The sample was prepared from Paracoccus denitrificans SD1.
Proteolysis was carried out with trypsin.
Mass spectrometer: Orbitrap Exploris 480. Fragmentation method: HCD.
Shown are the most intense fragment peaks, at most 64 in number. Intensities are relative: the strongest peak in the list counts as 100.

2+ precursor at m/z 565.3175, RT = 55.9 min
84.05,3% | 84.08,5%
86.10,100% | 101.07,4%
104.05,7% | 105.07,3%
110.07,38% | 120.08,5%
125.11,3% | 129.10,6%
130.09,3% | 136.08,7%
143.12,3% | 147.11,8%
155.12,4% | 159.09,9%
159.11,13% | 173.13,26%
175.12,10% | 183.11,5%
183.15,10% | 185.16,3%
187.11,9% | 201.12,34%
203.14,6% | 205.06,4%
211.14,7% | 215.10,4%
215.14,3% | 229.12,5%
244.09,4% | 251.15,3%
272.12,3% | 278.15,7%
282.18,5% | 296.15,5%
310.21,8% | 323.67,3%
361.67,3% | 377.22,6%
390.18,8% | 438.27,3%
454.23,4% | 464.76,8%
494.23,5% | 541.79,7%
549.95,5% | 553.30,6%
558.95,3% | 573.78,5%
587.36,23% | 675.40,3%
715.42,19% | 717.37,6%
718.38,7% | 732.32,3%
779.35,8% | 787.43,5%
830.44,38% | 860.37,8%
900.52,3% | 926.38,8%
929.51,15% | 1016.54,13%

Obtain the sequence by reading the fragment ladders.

Neutral precursor mass: 1128.620 Da, from m/z 565.3175 at charge 2+.

Starting from water plus a proton (19.018), the y series reads from the C-terminus:
y1 147.11: +128.09 = K
y2 278.15: +131.04 = M
y3 377.22: +99.07 = V
y5 587.36: +210.14 = a mass that would fit L/I + P
y? 715.42: +128.06 = a mass that would fit Q, or A + G
y? 830.44: +115.02 = D
y? 929.51: +99.07 = V
y? 1016.54: +87.03 = S
Whole peptide (MH+) minus the last y ion: 113.09 = L/I

Together the steps give LSVD[128.06][210.14]VMK, with each open stretch written as its mass. Leu and Ile weigh the same, so both are written L.

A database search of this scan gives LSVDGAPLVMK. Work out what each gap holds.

128.06 Da is GA, whose residues add up to 128.059.
210.14 Da is PL, whose residues add up to 210.137.
Total: 1128.621 Da calculated, 1128.620 Da from the precursor.

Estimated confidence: almost certain
What each peak is: 84.08 immonium K-NH3, 86.10 immonium L/I, 104.05 immonium M, 129.10 y1-H2O+, 130.09 y1-NH3+, 147.11 y1+, 159.11 int SV-CO, 173.13 a2+, 183.11 b2-H2O+, 183.15 int PL-CO, 187.11 int SV, 201.12 b2+, 211.14 int PL, 215.10 int VD, 244.09 int DGA, 272.12 int VDG, 278.15 y2+, 282.18 b3-H2O+, 310.21 int PLV, 377.22 y3+, 454.23 b5-H2O+, 587.36 y5+, 715.42 y7+, 830.44 y8+, 929.51 y9+, 1016.54 y10+